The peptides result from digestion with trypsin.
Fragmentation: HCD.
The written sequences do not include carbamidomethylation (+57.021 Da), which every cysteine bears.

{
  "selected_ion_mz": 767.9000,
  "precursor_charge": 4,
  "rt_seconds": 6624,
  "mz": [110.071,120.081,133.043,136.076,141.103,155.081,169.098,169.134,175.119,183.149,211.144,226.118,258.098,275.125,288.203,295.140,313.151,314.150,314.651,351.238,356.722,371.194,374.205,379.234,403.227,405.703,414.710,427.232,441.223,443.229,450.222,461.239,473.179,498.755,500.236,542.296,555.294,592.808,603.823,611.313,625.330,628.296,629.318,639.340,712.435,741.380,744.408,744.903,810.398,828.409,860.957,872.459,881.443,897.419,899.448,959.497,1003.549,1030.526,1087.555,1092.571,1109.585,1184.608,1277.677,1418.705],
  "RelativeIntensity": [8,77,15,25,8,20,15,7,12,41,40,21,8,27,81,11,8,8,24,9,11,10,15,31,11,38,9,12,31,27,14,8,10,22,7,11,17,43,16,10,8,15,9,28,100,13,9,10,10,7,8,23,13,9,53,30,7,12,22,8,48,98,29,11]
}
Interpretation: HHPQQLSAPLPAPLYSFPGASCPVLDLR
Chance of being right: 99%
Chemical formula: C140H214N38O38S
Calculated monoisotopic mass: 3067.5702 Da
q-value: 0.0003
Stretches of unproven order: P3-Q4, P13-L14, S16-F17, P23-L25
Fragment annotation: imm. H 110.071 | imm. F 120.081 | imm. C(cam) 133.043 | imm. Y 136.076 | int AP-28 141.103 | int PG 155.081 | int AP 169.098 | y1 175.119 | int PL-28 183.149 | int PL 211.144 | int PQ 226.118 | b2 275.125 | y2 288.203 | int PGAS 313.151 | b5^2 314.651 | y6^2 356.722 | b6^2 371.194 | int PLY 374.205 | int APLP 379.234 | y3 403.227 | b7-18^2 405.703 | b7^2 414.710 | b8-18^2 441.223 | b8^2 450.222 | int PLYS 461.239 | int PGASC 473.179 | b9^2 498.755 | b4 500.236 | int PAPLY 542.296 | b10^2 555.294 | y11^2 592.808 | b11^2 603.823 | int PQQLSA 625.330 | b5 628.296 | b12^2 639.340 | y6 712.435 | b6 741.380 | b14^2 744.408 | b14^2 iso1 744.903 | b7-18 810.398 | b7 828.409 | y7 872.459 | b8-18 881.443 | b8 899.448 | y8 959.497 | y9 1030.526 | y10 1087.555 | b10 1109.585 | y11 1184.608 | b12 1277.677 | y13 1418.705